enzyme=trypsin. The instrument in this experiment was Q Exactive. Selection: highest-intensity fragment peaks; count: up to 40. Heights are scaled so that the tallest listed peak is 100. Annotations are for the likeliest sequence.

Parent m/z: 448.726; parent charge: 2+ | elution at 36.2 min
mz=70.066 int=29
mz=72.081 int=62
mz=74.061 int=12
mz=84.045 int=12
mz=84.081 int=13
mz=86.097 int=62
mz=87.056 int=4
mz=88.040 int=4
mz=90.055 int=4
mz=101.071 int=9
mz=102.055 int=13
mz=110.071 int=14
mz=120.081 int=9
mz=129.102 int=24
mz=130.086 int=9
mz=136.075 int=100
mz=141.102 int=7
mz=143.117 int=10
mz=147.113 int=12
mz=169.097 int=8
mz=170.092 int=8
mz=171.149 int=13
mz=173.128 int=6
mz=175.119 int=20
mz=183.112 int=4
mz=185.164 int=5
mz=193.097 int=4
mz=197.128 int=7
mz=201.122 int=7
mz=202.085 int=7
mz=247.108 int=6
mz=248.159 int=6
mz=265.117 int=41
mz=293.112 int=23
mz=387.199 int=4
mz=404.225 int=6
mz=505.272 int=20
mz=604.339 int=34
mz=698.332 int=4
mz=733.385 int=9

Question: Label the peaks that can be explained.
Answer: 175.119: y_1 +R, 404.225: y_3 +TQ, 505.272: y_4 +T, 604.339: y_5 +V, 733.385: y_6 +E, 293.112: b_2 +YE, 387.199: y_3-NH3, 265.117: a_2, 173.128: VT-CO internal, 183.112: VT-H2O internal, 201.122: VT internal, 72.081: immonium V, 74.061: immonium T, 84.045: immonium E-H2O, 101.071: immonium Q, 102.055: immonium E, 136.075: immonium Y

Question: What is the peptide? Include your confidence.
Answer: YEVTTQR
ID confidence: 99%
Next best: nothing close

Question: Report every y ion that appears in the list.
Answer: y1, y3, y4, y5 and y6.